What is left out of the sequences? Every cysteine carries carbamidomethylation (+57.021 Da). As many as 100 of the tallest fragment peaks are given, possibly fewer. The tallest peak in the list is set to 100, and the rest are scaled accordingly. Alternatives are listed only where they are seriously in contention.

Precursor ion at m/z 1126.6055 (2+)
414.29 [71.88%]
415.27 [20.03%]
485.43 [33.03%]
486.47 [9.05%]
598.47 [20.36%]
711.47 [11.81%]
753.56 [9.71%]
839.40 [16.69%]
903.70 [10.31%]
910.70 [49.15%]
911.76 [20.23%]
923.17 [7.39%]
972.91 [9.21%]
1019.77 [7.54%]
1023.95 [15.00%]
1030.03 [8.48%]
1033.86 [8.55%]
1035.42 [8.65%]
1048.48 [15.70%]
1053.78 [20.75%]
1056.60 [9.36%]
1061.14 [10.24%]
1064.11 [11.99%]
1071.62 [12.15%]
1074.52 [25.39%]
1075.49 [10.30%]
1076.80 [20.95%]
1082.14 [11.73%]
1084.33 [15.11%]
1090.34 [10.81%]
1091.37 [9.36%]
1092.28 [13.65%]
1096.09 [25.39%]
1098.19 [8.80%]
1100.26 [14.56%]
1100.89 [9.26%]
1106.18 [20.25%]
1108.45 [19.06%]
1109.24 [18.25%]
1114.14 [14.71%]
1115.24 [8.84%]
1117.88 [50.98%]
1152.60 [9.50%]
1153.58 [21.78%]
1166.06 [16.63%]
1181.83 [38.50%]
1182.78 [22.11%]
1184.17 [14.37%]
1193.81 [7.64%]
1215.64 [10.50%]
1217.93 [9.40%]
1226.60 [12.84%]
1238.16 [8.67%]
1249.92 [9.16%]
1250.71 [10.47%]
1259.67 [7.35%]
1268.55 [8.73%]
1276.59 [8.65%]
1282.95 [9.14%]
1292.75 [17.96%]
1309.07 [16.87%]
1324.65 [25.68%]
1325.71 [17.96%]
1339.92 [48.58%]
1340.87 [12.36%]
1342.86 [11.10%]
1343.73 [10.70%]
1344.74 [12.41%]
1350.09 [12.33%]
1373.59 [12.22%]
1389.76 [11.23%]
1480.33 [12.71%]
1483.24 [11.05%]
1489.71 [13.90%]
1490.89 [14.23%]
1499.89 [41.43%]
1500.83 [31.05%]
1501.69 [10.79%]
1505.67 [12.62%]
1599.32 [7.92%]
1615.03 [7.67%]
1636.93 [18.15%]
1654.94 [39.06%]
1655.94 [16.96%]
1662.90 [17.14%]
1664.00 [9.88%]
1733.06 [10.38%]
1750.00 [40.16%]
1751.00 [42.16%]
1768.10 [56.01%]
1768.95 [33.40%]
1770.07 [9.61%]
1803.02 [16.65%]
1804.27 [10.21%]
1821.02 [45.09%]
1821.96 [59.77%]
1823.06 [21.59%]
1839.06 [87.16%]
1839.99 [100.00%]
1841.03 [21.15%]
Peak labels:
b17 13C 1839.99
b17 1839.06
y4 414.29
b16 1768.10
parent-H2O++ 1117.88
y9 910.70
y14 1339.92
b17-H2O 1821.02
b16-H2O 13C 1751.00
y15 1499.89
b16-H2O 1750.00
b15 1654.94
y12 1181.83
b16 13C 1768.95
y5 485.43
y15 13C 1500.83
b12-H2O 1324.65
y12 13C 1182.78
y6 598.47
y9 13C 911.76
y4 13C 415.27
b15-H2O 1636.93
b12-H2O 13C 1325.71
y16 1662.90
b15 13C 1655.94
y14 13C 1340.87
b9 1071.62
y7 711.47
b12 1342.86
b12 13C 1343.73
y16 13C 1664.00
b6 753.56
y13 1282.95
y5 13C 486.47
y19++ 1019.77
Sequence: TIFDLYCGTGTIAQILAPVAK
Assignment confidence: 0.99
Could also be: none
Modifications: only the fixed ones | Theoretical neutral mass: 2251.1922 Da | Precursor mass error: +1.9 ppm | Share of listed intensity explained: 55% | Bond coverage: 11 of 20

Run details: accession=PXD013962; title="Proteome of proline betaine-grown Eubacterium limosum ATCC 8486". The sample derives from Eubacterium limosum. Conditions of this sample: strain: ATCC 8486; material: cells; medium: defined medium with 50 mM proline betaine; treatment: growth substrate proline betaine. For digestion, trypsin was used. Acquired on Orbitrap Fusion. The fragment scans are low resolution (about ±0.5 m/z).